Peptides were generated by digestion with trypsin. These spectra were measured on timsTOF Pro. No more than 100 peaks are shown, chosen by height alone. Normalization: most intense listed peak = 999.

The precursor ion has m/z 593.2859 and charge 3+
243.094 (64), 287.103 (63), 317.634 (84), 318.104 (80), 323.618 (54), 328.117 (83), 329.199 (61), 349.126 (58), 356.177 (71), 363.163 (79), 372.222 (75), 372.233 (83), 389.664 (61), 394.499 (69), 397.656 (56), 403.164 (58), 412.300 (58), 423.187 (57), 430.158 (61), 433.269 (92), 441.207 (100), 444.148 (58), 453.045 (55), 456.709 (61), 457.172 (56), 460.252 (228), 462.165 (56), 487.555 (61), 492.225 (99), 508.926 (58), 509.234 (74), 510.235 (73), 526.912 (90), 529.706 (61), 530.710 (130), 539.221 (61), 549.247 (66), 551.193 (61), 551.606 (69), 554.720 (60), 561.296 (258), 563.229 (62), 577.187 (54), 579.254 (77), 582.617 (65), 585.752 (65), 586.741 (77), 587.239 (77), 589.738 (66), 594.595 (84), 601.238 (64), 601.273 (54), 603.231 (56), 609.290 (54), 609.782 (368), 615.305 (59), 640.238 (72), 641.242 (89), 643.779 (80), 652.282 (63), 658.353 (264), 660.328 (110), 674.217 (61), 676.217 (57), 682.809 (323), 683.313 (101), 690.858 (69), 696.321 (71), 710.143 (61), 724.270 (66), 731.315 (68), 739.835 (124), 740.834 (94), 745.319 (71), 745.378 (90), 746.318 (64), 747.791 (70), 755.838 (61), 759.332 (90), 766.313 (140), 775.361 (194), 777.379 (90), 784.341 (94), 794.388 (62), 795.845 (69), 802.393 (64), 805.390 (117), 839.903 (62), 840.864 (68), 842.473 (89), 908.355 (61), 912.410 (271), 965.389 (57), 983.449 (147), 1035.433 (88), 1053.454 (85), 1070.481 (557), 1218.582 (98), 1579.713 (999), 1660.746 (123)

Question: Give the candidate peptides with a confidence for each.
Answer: VVTNFFSAHDNDGNLK (prob. 0.99)

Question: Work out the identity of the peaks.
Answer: {"1579.713": "y14", "1070.481": "y10", "682.809": "y12++", "912.410": "y8", "561.296": "b5", "775.361": "y7", "983.449": "y9", "739.835": "y13++", "1660.746": "y15-H2O", "660.328": "y6", "683.313": "y12++ isotope", "492.225": "y9++", "777.379": "b7-H2O", "1053.454": "y10-NH3", "363.163": "internal-TNF", "510.235": "internal-TNFF", "731.315": "y13-NH3++", "839.903": "y15++", "456.709": "y8++", "609.290": "y11++"}

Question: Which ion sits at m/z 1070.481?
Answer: What appears at m/z 1070.481 is y10, namely the last 10 residues (SAHDNDGNLK), charge 1+.

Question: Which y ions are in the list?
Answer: y6, y7, y8, y9, y10, y11, y12, y13, y14 and y15.